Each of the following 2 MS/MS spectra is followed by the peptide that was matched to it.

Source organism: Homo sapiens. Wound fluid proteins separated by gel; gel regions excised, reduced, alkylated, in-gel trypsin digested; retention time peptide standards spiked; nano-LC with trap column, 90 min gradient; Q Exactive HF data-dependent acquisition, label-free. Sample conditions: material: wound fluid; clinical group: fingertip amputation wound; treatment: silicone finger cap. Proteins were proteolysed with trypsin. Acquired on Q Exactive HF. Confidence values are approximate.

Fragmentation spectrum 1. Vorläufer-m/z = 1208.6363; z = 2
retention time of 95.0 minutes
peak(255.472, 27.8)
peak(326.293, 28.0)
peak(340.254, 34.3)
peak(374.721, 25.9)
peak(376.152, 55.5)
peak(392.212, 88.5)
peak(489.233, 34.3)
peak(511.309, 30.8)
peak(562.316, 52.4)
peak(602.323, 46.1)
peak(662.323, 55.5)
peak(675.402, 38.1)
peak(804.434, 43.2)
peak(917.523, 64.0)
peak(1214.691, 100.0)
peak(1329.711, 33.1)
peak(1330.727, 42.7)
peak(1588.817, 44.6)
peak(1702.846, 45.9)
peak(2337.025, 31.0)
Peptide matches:
- ILLM(+15.99)DLNEEDPTVLELGITGSK	90%
Mods: oxidation on M4; Bond coverage: 9 of 21; Order not shown by the fragments: M4-D5, L6-E9, P11-V13, G17-I18, T19-K22
Fragment annotation: 392.21 [y4], 562.32 [y6], 675.40 [y7], 804.43 [y8], 917.52 [y9], 1214.69 [y12], 1329.71 [y13], 340.25 [b3], 602.32 [b5], 376.15 [internal-LM(+15.99)D], 489.23 [internal-LLM(+15.99)D]

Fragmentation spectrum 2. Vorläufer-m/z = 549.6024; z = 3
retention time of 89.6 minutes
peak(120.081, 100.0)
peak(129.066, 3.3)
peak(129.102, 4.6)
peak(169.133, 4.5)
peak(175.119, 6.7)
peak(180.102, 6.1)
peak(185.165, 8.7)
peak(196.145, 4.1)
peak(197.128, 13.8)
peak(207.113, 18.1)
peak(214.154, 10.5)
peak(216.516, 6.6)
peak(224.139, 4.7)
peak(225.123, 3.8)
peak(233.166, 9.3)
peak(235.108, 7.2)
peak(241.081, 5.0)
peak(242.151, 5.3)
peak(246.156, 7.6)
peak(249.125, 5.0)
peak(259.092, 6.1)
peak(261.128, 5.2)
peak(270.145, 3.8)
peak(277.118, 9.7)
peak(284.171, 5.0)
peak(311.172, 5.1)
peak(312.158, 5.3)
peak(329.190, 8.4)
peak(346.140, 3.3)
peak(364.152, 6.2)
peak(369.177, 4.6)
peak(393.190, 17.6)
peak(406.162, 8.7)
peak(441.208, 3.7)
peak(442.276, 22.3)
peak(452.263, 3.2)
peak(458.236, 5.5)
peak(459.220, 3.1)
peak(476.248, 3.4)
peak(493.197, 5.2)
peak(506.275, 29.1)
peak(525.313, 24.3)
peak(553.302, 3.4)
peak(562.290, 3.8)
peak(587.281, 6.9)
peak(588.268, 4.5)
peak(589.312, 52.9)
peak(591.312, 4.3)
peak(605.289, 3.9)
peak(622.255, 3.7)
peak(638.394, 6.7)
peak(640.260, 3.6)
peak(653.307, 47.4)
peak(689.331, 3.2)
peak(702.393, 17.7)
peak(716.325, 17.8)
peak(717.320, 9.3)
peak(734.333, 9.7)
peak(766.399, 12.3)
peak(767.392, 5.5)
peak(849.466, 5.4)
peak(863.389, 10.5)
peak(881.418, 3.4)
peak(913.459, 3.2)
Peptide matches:
- QLSFEEFIM(+15.99)LM(+15.99)AR	99%
Mods: oxidation on M9 and oxidation on M11; Bond coverage: 10 of 12; Order not shown by the fragments: Q1-L2, S3-F4
Fragment annotation: 175.12 [y1], 246.16 [y2], 393.19 [y3], 506.28 [y4], 653.31 [y5], 766.40 [y6], 913.46 [y7], 242.15 [b2], 476.25 [b4], 605.29 [b5], 734.33 [b6], 881.42 [b7], 329.19 [y3-CH4SO], 442.28 [y4-CH4SO], 589.31 [y5-CH4SO], 702.39 [y6-CH4SO], 849.47 [y7-CH4SO], 224.14 [b2-H2O], 225.12 [b2-NH3], 311.17 [b3-H2O], 312.16 [b3-NH3], 458.24 [b4-H2O], 459.22 [b4-NH3], 587.28 [b5-H2O], 588.27 [b5-NH3], 716.33 [b6-H2O], 717.32 [b6-NH3], 863.39 [b7-H2O], 214.15 [a2], 207.11 [internal-SF-CO], 235.11 [internal-SF], 241.08 [internal-EE-H2O], 249.13 [internal-FE-CO], 259.09 [internal-EE], 261.13 [internal-IM(+15.99)], 277.12 [internal-FE], 346.14 [internal-SFE-H2O], 364.15 [internal-SFE], 406.16 [internal-FEE], 120.08 [imm(F)]